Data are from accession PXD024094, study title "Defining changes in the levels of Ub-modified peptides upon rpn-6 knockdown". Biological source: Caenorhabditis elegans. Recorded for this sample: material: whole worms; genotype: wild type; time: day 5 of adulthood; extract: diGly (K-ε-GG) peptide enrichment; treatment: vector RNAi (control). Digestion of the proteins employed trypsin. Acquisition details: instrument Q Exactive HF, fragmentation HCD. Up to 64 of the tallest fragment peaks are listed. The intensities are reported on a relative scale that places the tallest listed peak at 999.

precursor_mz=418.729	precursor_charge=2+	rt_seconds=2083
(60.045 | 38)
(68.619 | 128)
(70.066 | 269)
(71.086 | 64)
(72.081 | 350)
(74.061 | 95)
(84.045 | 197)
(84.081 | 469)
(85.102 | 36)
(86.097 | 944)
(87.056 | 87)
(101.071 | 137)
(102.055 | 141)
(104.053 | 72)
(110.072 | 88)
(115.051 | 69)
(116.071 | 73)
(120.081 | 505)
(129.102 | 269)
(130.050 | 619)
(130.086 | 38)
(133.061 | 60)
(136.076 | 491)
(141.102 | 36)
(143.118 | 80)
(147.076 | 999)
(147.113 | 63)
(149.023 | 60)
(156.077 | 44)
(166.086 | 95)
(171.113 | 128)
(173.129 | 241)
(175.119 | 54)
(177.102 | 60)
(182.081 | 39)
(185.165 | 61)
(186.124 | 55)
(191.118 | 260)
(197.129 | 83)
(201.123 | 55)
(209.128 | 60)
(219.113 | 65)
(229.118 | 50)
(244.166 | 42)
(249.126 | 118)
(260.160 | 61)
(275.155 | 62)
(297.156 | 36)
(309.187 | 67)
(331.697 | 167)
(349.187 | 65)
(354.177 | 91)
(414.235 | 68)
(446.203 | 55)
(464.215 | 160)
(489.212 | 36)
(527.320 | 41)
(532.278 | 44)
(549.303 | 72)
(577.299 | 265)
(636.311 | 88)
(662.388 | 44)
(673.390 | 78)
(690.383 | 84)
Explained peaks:
mz,ion
147.076,y1
260.160,y2
673.390,y6
349.187,b3
464.215,b4
577.299,b5
690.383,b6
130.050,y1-NH3
446.203,b4-H2O
549.303,a5
662.388,a6
414.235,int. GKDI
84.045,immonium Q-NH3
84.081,immonium K-NH3
86.097,immonium L/I
101.071,immonium Q
136.076,immonium Y
Candidate: YGKDIIQ
Estimated confidence: probable, 95%
Formula: C38H61N9O12 | Calculated monoisotopic mass: 835.4440 Da | Matched intensity: 50% | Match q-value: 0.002 | Source protein: Annexin (nex-1, G5EEA8) | Species: Caenorhabditis elegans | Observed mass: 835.443 Da